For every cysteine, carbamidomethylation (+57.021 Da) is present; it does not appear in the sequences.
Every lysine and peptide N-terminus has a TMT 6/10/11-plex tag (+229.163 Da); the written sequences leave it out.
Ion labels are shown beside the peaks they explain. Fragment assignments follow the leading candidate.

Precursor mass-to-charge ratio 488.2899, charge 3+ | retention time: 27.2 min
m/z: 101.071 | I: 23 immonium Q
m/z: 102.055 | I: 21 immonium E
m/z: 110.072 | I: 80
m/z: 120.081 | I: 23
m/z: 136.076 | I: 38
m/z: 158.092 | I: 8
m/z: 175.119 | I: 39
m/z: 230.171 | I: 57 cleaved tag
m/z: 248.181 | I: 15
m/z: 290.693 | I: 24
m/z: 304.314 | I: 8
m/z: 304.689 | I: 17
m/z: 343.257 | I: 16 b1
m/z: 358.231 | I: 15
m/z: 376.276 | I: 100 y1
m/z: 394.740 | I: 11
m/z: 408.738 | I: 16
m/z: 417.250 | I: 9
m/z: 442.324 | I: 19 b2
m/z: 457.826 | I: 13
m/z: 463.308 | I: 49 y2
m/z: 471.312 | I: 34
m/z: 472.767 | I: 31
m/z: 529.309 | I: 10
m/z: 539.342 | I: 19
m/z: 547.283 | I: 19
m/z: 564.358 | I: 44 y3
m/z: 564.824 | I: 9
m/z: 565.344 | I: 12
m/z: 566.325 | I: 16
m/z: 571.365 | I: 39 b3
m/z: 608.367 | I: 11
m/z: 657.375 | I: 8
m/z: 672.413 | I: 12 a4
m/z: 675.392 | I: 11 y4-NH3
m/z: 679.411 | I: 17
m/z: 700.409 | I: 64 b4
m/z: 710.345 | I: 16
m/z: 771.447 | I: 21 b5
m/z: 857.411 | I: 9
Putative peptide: LVEEAQTSK (99%)
Error: +2.3 ppm
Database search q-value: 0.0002
Protein match: Copper-transporting ATPase 1 (Atp7a, P70705)
Species: Rattus norvegicus

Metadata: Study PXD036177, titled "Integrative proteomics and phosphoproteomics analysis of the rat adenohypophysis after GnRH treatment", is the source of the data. Source species: Rattus norvegicus. The sample: material: adenohypophysis; multiplexed conditions: negative control and GnRH (gonadorelin) treated. Protein digestion was performed with trypsin. Instrument = Q Exactive HF; fragmentation = HCD.